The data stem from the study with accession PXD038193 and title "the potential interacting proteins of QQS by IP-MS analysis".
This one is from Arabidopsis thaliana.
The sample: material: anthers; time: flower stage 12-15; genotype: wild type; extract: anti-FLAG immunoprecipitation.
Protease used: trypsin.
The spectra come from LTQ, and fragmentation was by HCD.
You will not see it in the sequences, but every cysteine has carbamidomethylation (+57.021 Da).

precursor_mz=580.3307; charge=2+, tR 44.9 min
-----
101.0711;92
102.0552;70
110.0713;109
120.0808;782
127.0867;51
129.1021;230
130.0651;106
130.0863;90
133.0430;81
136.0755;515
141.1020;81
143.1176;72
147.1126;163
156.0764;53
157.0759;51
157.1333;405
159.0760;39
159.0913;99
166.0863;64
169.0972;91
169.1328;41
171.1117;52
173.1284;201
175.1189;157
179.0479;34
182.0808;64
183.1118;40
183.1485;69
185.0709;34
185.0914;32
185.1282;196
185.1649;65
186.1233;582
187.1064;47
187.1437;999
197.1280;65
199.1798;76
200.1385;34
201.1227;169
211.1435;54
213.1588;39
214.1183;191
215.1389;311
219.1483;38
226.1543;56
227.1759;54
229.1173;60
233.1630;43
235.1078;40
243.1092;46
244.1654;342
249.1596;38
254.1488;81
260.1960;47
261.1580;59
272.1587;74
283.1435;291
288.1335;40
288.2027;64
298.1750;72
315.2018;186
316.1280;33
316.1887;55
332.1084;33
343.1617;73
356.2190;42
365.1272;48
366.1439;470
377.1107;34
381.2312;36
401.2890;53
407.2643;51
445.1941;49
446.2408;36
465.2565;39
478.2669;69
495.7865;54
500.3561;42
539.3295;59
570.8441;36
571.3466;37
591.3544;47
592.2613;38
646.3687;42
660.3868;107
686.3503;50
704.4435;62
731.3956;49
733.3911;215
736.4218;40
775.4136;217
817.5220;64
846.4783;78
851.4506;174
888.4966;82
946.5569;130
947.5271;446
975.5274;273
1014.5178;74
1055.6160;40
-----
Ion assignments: y1 (175.1189); y2 (288.2027); y3 (401.2890); y4 (500.3561); y5 (660.3868); y6 (775.4136); y7 (888.4966); y8 (975.5274); b2 (185.1282); b3 (272.1587); b3-H2O (254.1488); a2 (157.1333); a3 (244.1654); imm C(cam) (133.0430)
Proposed peptides:
- ALSLDCVIIR | 0.99
Theoretical neutral mass: 1158.6431 Da | Intensity explained: 18% | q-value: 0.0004